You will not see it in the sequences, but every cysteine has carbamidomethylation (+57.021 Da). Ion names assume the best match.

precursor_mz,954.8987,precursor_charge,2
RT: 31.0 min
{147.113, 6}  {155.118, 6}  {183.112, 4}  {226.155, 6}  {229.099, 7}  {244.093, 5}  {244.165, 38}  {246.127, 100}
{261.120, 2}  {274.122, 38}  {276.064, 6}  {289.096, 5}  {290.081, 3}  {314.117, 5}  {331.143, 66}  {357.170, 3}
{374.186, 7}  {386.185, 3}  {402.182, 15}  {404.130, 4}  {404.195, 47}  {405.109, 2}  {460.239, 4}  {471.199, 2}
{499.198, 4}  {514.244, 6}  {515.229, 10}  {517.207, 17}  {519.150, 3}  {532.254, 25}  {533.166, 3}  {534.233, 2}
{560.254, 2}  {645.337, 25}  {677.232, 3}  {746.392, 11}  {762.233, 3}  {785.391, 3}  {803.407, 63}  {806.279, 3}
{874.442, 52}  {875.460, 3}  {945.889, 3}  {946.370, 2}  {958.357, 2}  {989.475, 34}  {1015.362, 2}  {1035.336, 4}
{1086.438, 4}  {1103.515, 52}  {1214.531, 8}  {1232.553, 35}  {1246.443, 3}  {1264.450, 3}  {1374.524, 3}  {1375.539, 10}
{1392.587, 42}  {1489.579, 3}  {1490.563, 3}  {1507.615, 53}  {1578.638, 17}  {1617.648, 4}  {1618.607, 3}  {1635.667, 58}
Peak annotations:
147.113 y1
244.165 y2
404.195 y3
532.254 y4
645.337 y5
746.392 y6
803.407 y7
874.442 y8
989.475 y9
1103.515 y10
1232.553 y11
1392.587 y12
1507.615 y13
1578.638 y14
1635.667 y15
274.122 b2
331.143 b3
402.182 b4
517.207 b5
677.232 b6
806.279 b7
1264.450 b12
226.155 y2-18
386.185 y3-18
514.244 y4-18
515.229 y4-17
785.391 y7-18
1617.648 y15-18
499.198 b5-18
1246.443 b12-18
246.127 a2
374.186 a4
945.889 prec-18^2
244.093 int(EN)
276.064 int(DC)
289.096 int(QC)
290.081 int(CE)
405.109 int(DCE)
519.150 int(DCEN)
Candidate sequences:
  CLGADCENDAGTLQCPK (prob. 99%)
Calculated monoisotopic mass: 1907.7812 Da; Error: +0.9 ppm; Intensity explained: 90%; Bond coverage: 15 of 16; Source protein: Methionine aminopeptidase (SMACR_05865, A0A8S8ZI59); Residues: 11-27; Organism: Sordaria macrospora

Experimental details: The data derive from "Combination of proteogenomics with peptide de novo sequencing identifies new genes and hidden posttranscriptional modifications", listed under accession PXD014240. Taxonomy: Sordaria macrospora. Sample details: strain: R19027 (wild type); genotype: wild type; genome: PRJNA391581; material: mycelium; time: 7 days; medium: BMM liquid medium; method: trypsin digestion, pH 8. The proteins underwent trypsin digestion.